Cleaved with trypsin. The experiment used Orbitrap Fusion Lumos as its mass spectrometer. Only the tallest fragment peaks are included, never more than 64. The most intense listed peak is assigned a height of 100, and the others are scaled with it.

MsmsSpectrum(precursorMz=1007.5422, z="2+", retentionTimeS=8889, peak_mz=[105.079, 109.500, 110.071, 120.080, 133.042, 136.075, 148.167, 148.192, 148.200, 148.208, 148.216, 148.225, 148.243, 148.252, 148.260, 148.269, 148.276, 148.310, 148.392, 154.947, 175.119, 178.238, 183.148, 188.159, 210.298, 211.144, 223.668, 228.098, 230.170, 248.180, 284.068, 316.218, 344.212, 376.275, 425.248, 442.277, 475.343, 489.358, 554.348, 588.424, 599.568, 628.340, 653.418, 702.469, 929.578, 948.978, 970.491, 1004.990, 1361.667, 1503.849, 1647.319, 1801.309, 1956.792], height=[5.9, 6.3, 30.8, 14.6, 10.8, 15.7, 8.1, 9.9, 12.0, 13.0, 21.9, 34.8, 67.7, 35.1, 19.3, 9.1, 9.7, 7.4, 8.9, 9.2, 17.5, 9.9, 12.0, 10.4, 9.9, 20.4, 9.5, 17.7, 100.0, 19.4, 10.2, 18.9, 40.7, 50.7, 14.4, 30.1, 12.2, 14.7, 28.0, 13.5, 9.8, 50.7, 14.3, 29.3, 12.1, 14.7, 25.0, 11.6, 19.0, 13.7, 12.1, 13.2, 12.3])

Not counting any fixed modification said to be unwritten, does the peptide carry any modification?
Yes. Reportable: a TMT 6/10/11-plex tag on the N-terminus.

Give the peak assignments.
175.12 [y1+]; 442.28 [y4+]; 628.34 [y6+]; 970.49 [y10+]; 1361.67 [y13+]; 344.21 [b1+]; 554.35 [b3+]; 653.42 [b4+]; 425.25 [y4-NH3+]; 316.22 [a1+]; 136.08 [imm Y]; 230.17 [tag ion]

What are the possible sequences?
[TMT6plex]-NPLVYLDVGADGEPLGR
Assignment confidence: almost certain, 99%

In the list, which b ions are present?
b1, b3 and b4.

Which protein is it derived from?
Peptidyl-prolyl cis-trans isomerase (PPIF, A0ABI7Z3F0), residues 42 to 58.